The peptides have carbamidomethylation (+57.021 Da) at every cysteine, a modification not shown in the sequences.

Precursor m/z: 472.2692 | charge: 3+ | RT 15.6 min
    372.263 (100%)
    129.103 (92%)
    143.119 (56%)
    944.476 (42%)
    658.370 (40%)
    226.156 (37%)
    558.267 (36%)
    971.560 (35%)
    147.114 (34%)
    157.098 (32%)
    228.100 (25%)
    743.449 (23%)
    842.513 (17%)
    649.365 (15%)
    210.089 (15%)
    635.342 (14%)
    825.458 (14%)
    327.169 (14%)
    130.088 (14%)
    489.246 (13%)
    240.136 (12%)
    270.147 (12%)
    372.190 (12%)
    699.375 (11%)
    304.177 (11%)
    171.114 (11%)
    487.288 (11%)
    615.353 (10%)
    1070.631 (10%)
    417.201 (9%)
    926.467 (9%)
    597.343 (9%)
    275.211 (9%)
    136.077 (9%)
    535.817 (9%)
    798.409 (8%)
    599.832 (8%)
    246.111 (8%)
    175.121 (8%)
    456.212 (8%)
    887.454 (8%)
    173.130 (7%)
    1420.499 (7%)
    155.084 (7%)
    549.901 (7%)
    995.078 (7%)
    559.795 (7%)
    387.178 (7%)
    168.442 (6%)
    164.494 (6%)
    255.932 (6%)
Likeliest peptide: VGSTVEVKQDPKK
Estimated probability: 0.99
Formula: C61H107N17O21; Calculated mass: 1413.7827 Da; Matched intensity: 60%; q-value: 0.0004; Taxon: Trichoplusia ni; Precursor neutral mass: 1413.786 Da
Matched peaks: 129.103 is a2 | 130.088 is y1-NH3 | 147.114 is y1 | 157.098 is b2 | 226.156 is internal PK | 228.100 is internal GST-H2O | 246.111 is internal GST | 275.211 is y2 | 327.169 is b4-H2O | 372.190 is internal KQD | 372.263 is y3 | 417.201 is internal STVE | 487.288 is y4 | 535.817 is y9(2+) | 597.343 is y5-H2O | 615.353 is y5 | 649.365 is y12-H2O(2+) | 658.370 is y12(2+) | 743.449 is y6 | 842.513 is y7 | 971.560 is y8 | 1070.631 is y9

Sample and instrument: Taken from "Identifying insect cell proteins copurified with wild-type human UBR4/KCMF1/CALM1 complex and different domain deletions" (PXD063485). Organism of origin: Trichoplusia ni. Recorded for this sample: strain: High Five cells; material: purified recombinant human UBR4/KCMF1/CALM1 complex with copurified insect proteins; extract: HisTrap affinity and size-exclusion purification. Digest: trypsin. Instrument: Orbitrap Exploris 480 (fragmentation by HCD).